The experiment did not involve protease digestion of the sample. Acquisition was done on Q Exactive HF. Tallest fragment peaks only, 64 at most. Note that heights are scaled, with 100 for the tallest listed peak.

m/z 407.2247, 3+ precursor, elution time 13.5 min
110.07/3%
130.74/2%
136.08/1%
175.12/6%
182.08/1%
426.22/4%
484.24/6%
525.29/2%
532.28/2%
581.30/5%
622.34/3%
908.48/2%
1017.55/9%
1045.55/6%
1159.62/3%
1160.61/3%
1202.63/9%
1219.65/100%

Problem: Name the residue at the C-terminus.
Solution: Arginine (R)

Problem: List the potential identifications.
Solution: {"RRMGPPVGGHR": "99%"}

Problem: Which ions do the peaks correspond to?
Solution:
- 175.12: y1
- 426.22: y4
- 525.29: y5
- 622.34: y6
- 532.28: y10^2+
- 908.48: b9
- 1045.55: b10
- 484.24: b4-NH3
- 581.30: b5-NH3
- 1017.55: a10
- 1219.65: prec
- 110.07: immonium H

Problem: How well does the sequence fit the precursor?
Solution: The mass error is +0.5 ppm, as the calculated m/z is 407.2245.

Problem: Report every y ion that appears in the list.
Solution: y1, y4, y5, y6 and y10.